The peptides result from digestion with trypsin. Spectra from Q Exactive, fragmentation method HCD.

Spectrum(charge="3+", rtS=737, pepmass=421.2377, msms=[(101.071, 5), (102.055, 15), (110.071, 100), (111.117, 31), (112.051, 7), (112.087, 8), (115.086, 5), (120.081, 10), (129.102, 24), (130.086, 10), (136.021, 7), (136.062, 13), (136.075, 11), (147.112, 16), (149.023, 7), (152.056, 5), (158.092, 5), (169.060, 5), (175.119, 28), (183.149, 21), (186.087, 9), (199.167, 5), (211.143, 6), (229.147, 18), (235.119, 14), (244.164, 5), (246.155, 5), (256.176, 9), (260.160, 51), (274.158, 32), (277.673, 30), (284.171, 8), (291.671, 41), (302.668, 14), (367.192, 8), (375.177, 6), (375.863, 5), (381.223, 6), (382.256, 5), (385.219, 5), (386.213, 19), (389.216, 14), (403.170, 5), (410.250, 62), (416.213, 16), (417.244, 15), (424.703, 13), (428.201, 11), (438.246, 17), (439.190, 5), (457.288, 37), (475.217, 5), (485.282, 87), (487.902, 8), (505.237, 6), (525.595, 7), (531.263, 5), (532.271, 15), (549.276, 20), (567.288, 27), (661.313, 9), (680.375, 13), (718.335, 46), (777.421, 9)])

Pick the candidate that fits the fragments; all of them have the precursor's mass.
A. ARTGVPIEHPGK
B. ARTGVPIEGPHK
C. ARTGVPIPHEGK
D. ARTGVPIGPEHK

Select B (ARTGVPIEGPHK).

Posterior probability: 99%
Annotated peaks: imm H = 110.071, b5 = 485.282, b6^2+ = 291.671, a5 = 457.288, y5 = 567.288, y1-18 = 129.102, y5-18 = 549.276, b4 = 386.213, y4 = 438.246, y1 = 147.112, imm E = 102.055, y7^2+ = 389.216, y6 = 680.375, y1-17 = 130.086, y7 = 777.421, imm R-17 = 112.087, y2 = 284.171, y3 = 381.223
Probable co-eluting peptide: RVPGHGEDLER, 3+, precursor 422.22. Ions: y1 = 175.119, b2 = 256.176, b4 = 410.250, y3 = 417.244, y4 = 532.271, y5 = 661.313, y6 = 718.335